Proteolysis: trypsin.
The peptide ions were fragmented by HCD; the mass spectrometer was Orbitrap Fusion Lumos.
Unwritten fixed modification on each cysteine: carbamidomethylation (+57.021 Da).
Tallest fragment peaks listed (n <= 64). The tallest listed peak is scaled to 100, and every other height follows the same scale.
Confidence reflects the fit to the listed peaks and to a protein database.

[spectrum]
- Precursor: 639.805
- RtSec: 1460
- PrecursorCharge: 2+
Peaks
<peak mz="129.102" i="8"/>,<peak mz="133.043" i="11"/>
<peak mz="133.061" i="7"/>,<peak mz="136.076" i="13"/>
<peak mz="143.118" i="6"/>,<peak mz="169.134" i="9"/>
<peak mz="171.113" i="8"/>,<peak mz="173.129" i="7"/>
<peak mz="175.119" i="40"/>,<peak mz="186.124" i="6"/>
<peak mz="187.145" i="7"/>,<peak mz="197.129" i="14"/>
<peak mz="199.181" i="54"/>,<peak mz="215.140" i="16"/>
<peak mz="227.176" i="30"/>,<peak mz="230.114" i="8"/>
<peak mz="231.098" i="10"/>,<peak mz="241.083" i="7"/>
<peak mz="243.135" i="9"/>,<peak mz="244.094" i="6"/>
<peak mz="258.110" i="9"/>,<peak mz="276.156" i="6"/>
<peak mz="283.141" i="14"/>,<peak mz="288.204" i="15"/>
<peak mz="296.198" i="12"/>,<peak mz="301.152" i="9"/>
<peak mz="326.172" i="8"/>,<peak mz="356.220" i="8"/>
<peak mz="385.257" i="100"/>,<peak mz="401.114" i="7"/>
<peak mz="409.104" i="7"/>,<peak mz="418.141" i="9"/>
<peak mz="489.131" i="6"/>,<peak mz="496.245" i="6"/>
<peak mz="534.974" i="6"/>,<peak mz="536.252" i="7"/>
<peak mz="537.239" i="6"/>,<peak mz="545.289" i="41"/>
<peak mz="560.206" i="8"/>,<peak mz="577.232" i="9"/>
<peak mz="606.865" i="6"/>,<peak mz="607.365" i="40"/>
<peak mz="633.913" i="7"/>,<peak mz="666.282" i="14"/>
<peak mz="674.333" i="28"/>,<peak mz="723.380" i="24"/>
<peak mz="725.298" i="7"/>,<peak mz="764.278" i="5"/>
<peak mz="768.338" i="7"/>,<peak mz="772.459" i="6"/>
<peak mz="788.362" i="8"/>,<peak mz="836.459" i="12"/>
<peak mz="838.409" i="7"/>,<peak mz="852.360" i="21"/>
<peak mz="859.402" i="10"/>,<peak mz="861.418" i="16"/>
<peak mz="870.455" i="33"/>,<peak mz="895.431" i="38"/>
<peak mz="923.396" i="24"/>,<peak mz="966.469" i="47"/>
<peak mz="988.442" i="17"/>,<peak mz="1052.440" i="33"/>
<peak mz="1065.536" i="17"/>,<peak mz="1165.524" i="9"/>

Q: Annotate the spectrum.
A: 129.102 (y1-H2O), 199.181 (a2), 227.176 (b2), 276.156 (y2), 356.220 (b3), 537.239 (y4), 666.282 (y5), 788.362 (y6-CH4SO), 852.360 (y6), 859.402 (y7-CH4SO), 923.396 (y7), 988.442 (y8-CH4SO), 1052.440 (y8), 1165.524 (y9)

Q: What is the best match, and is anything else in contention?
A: ILEAWEM(ox)NEK (very strong)

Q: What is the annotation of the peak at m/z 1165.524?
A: The annotation at m/z 1165.524 is y9, which stands for the last 9 residues (LEAWEMNEK), charge 1+.

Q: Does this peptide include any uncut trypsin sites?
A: Zero missed sites.